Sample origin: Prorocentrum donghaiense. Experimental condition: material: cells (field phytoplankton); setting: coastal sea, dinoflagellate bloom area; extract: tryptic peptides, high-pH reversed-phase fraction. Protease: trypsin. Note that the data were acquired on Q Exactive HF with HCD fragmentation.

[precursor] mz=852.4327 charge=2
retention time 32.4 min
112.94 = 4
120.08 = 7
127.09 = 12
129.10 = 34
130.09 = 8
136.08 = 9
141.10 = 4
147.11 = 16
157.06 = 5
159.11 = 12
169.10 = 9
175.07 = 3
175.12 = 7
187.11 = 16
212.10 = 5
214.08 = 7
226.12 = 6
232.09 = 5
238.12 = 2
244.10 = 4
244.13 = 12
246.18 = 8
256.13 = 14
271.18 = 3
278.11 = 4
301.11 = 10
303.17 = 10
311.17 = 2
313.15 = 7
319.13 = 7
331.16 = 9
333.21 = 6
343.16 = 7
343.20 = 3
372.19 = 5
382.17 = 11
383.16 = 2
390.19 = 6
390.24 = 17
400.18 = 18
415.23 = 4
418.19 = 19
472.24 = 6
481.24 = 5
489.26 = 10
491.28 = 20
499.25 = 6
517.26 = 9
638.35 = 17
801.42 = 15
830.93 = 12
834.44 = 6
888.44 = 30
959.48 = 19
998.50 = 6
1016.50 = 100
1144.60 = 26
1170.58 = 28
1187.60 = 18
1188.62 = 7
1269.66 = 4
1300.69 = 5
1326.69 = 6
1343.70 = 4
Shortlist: {"VSSSGVK(carb)GASYFTGSVK": "90%"}
Molecular formula: C74H118N20O26
Theoretical neutral mass: 1702.8526 Da
Precursor mass error: -1.0 ppm
Backbone bonds with an ion: 13 of 16
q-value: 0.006
From protein: Photosynthesis system II assembly factor Ycf48/Hcf136-like domain-containing protein (PCOR1329_LOCUS42179, A0ABN9TTD9)
Protein positions: 56-72
Observed mass: 1702.851 Da
Peak annotations: 120.08 = imm F; 129.10 = y1-H2O+; 130.09 = y1-NH3+; 136.08 = imm Y; 147.11 = y1+; 157.06 = internal SS-H2O; 159.11 = a2+; 169.10 = b2-H2O+; 175.07 = internal SS; 187.11 = b2+; 214.08 = internal SSG-H2O; 226.12 = internal SGV-H2O; 232.09 = internal SSG; 244.13 = internal SGV; 246.18 = y2+; 256.13 = b3-H2O+; 271.18 = internal VK(carb); 319.13 = internal SSSG; 331.16 = internal SSGV; 333.21 = y3+; 343.16 = b4-H2O+; 400.18 = b5-H2O+; 418.19 = b5+; 491.28 = y5+; 499.25 = b6-H2O+; 517.26 = b6+; 638.35 = y6+; 801.42 = y7+; 888.44 = y8+; 959.48 = y9+; 998.50 = y10-H2O+; 1016.50 = y10+; 1170.58 = y11-NH3+; 1187.60 = y11+; 1343.70 = y13+